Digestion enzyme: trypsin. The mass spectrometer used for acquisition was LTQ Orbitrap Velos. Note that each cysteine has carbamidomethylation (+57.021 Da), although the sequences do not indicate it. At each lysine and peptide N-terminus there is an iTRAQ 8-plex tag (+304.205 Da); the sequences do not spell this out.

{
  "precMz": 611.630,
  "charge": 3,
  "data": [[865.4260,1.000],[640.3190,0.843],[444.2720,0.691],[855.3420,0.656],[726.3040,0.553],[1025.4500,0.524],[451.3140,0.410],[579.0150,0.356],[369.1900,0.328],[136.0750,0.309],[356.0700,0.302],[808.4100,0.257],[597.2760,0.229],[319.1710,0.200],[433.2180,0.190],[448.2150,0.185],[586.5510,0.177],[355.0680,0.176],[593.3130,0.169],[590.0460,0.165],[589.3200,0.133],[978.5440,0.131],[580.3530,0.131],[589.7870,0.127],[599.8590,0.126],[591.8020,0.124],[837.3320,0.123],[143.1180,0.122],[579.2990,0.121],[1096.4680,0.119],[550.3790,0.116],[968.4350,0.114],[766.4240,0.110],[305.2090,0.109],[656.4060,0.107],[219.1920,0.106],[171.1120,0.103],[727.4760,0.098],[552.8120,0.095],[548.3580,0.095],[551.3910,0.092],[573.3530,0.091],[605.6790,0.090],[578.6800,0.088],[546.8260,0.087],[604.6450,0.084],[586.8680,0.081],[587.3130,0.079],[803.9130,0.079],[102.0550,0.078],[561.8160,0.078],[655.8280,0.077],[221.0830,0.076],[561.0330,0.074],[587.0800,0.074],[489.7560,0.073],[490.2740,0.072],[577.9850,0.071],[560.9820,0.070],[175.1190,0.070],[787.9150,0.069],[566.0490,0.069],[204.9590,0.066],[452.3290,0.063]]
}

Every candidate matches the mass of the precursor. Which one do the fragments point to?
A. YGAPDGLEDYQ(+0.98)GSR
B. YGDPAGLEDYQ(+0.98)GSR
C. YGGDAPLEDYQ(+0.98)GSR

(B)

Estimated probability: 0.99
Annotated peaks: Imm-E 102.0550; Imm-Y 136.0750; int(GL-CO) 143.1180; int(GL) 171.1120; y1 175.1190; whole tag 305.2090; y3 319.1710; y4 448.2150; y11²⁺ 597.2760; b3 640.3190; y6 726.3040; b5 808.4100; y7-H2O 837.3320; y7 855.3420; b6 865.4260; y8 968.4350; y9 1025.4500